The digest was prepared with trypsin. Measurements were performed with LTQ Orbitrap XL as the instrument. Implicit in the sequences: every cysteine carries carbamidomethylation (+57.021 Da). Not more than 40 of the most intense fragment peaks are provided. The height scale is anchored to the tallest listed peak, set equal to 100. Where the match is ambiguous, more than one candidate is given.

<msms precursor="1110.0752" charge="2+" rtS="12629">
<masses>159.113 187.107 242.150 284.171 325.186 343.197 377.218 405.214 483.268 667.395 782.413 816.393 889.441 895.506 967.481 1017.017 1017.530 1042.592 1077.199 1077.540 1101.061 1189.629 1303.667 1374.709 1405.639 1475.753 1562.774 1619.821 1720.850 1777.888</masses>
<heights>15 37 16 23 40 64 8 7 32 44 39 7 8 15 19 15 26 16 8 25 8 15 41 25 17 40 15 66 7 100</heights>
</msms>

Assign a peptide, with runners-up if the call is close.
SVVGVGTGSTANFFIDALAQHK - 99%

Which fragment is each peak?
y2 284.17
y4 483.27
y6 667.40
y7 782.41
y8 895.51
y10 1189.63
y11 1303.67
y12 1374.71
y13 1475.75
y14 1562.77
y15 1619.82
y16 1720.85
y17 1777.89
y17^2 889.44
y19^2 967.48
y20^2 1017.02
b2 187.11
b4 343.20
b4-18 325.19
a2 159.11
precursor-18^2 1101.06

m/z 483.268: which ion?
Ion y4 is the peak at m/z 483.268: the last 4 residues (AQHK), charge 1+.

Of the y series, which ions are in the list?
y2, y4, y6, y7, y8, y10, y11, y12, y13, y14, y15, y16, y17, y19 and y20.

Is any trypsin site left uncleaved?
No missed cleavages.